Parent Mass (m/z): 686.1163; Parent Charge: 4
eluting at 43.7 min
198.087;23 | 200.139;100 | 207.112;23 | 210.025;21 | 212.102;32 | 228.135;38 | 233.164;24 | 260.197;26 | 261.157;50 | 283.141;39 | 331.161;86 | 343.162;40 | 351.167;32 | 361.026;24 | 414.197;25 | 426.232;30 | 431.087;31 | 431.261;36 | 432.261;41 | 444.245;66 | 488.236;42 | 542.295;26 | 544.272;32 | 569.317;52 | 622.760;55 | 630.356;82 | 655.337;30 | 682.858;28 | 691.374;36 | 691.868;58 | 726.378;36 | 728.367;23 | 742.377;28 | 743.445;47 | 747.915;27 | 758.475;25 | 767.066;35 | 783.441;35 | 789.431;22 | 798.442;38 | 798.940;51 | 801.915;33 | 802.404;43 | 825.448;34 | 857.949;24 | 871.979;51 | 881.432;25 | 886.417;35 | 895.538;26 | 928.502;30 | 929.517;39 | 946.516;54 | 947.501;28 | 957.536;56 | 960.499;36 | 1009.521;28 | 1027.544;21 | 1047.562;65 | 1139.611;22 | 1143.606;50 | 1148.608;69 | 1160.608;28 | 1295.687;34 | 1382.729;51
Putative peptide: DTKVPNAC(cam)LFTINKEDHTLGNIIK (near certain)
Modified residues: carbamidomethylation on C8
Chemical formula: C120H197N33O38S
Calculated mass: 2740.4218 Da
Mass error: +5.2 ppm
Cleavages seen: 12 of 23
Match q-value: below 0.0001
Neutral mass: 2740.436 Da
Residues the ladder does not order: D1-V4, P5-N6, N13-K14, E15-D16, T18-I22, I23-K24
Matched peaks: y2 at 260.20, y7 at 758.48, y8 at 895.54, y10 at 1139.61, y12^2 at 691.37, y13^2 at 747.92, y14^2 at 798.44, y15^2 at 871.98, y16^2 at 928.50, b4 at 444.25, b6 at 655.34, b7 at 726.38, b8 at 886.42, b14^2 at 801.92, y12-17^2 at 682.86, y14-18^2 at 789.43, b4-18 at 426.23, PNA internal at 283.14, y14^2 13C at 798.94

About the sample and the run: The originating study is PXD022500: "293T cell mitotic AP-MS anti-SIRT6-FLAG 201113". Sample from Homo sapiens. Sample conditions: strain: HEK293T; material: cells; treatment: paclitaxel (mitotic arrest); time: mitosis; medium: DMEM with 10% fetal bovine serum; extract: anti-FLAG immunoprecipitation, in-gel digest. The protease used was trypsin. The instrument was Q Exactive HF, and the fragmentation method was HCD.